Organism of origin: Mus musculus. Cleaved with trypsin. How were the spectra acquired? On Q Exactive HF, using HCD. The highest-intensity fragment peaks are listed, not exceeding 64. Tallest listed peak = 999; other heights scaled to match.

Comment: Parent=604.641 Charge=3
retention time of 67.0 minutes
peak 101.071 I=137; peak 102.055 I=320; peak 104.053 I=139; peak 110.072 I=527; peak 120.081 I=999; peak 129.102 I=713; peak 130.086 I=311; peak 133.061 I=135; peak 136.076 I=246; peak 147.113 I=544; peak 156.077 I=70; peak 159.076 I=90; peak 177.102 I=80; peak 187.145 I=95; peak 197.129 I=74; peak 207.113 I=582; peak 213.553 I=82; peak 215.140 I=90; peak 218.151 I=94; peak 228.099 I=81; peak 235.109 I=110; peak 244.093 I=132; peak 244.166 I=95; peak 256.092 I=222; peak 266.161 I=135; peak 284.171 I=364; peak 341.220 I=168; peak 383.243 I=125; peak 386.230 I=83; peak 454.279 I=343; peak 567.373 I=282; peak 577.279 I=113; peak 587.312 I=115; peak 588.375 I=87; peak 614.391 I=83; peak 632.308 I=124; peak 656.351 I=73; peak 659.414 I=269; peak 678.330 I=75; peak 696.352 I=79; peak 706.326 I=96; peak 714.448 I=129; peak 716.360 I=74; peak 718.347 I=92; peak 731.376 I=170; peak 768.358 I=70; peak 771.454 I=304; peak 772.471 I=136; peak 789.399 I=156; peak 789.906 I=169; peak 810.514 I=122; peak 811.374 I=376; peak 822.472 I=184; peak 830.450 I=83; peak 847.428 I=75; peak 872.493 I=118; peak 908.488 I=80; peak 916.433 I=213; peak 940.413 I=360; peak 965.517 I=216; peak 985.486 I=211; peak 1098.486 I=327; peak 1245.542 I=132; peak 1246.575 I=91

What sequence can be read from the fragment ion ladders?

Converting the precursor at m/z 604.641 (3+) to neutral mass gives 1810.901 Da.

y series, read from the C-terminus, beginning at water plus a proton (19.018):
y1 147.113: +128.095 = K
y2 284.171: +137.058 = H
y3 383.243: +99.072 = V
y4 454.279: +71.036 = A
y(n) 771.454: +317.175 = a gap (residues unknown)
y(n) 872.493: +101.039 = T
From the end of the y ladder to the whole peptide (MH+): 939.42 = a gap (residues unknown)

We read the b series from the N-terminus, starting from a proton (1.007):
b2 235.109: +234.102 = a gap (could be A + Y, or F + S, or H + P, in either order)
b(n) 696.352: +461.243 = a gap (residues unknown)
b(n) 811.374: +115.022 = D
b(n) 940.413: +129.039 = E
b(n) 1098.486: +158.073 = a gap (could be A + S, or G + T, in either order)
b(n) 1245.542: +147.056 = F

b 1098.486 plus y 771.454 differs from the neutral mass plus two protons by 57.02 = G
b 1245.542 plus y 454.279 differs from the neutral mass plus two protons by 113.09 = L/I

The steps fix <234.102><461.243>DETGFLAVHK, where a mass stands for residues that they leave open. Any L could be I.

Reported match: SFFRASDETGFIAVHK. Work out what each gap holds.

Gap 234.102 -> SF (234.100)
Gap 461.243 -> FRAS (461.239)
The whole peptide comes to 1810.900 Da, against 1810.901 measured.

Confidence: high
Fragment annotation: imm F 120.08 | y1-H2O 129.10 | a2 207.11 | y1 147.11 | imm H 110.07 | b7 811.37 | y2 284.17 | b8 940.41 | y4 454.28 | b10 1098.49 | imm E 102.06 | y1-NH3 130.09 | y7 771.45 | y14 2+ M+1 789.91 | y14 2+ 789.40 | y2-H2O 266.16 | b11 1245.54 | y3 383.24 | y8 872.49 | b2 235.11 | b13-H2O 2+ 706.33 | internal-AS 159.08 | y7 2+ 386.23 | b6 696.35 | b6-H2O 678.33